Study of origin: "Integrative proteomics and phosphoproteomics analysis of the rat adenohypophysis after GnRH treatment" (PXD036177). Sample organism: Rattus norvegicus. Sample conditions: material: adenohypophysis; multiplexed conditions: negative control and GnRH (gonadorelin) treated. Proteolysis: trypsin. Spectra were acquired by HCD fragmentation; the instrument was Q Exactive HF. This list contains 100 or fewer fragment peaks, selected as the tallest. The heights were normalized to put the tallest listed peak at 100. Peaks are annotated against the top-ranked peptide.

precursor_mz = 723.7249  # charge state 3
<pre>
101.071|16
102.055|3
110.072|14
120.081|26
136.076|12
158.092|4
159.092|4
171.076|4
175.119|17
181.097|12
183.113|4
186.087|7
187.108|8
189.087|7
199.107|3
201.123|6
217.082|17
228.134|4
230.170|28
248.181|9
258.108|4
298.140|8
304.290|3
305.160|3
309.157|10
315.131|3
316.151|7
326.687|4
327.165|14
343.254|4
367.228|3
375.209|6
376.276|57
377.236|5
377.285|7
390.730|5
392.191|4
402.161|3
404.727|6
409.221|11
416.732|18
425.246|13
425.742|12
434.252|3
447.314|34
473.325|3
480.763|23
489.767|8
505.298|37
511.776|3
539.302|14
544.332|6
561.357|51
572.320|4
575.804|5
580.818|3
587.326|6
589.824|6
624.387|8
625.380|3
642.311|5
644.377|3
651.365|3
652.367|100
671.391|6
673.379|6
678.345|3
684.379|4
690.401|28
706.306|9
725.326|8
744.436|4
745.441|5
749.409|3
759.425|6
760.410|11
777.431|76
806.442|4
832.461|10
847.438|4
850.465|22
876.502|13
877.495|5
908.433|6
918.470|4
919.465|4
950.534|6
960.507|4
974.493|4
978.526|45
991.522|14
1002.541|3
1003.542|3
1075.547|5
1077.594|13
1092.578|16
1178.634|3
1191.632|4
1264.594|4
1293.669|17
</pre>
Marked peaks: {"y1 +K(tmt)": 376.276, "y2 +A": 447.314, "y3 +N": 561.357, "y4 +E": 690.401, "y5 +S": 777.431, "y6 +V": 876.502, "y7 +D": 991.522, "y8 +T": 1092.578, "y9 +V": 1191.632, "b1 +(tmt)-F": 377.236, "b2 +Q": 505.298, "b3 +F": 652.367, "b4 +P": 749.409, "b5 +T": 850.465, "b6 +Q": 978.526, "b7 +V": 1077.594, "b8 +T": 1178.634, "b9 +D": 1293.669, "y3-NH3": 544.332, "y4-NH3": 673.379, "y5-H2O": 759.425, "y5-NH3": 760.410, "y7-NH3": 974.493, "y8-NH3": 1075.547, "y9-H2O^2": 587.326, "b5-H2O": 832.461, "b6-H2O": 960.507, "a6": 950.534, "NA-CO internal": 158.092, "PT-H2O internal": 181.097, "VT-H2O internal": 183.113, "NA internal": 186.087, "VS internal": 187.108, "TD-CO internal": 189.087, "PT internal": 199.107, "VT internal": 201.123, "TD internal": 217.082, "QV internal": 228.134, "VTD-H2O internal": 298.140, "PTQ-H2O internal": 309.157, "ENA internal": 315.131, "VTD internal": 316.151, "PTQ internal": 327.165, "SENA internal": 402.161, "PTQVTD internal": 642.311, "Q immonium": 101.071, "E immonium": 102.055, "F immonium": 120.081, "tag ion": 230.170}
Best candidate: (tmt)-FQFPTQVTDVSENAK(tmt) - 99%
PTMs: a TMT 6/10/11-plex tag on the N-terminus and a TMT 6/10/11-plex tag on K15; Monoisotopic mass: 2168.1519 Da; Mass error: +0.4 ppm; Matched intensity: 71%; Bond coverage: 14 of 14; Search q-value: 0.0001; Taxon: Rattus norvegicus; Residues the ladder does not order: none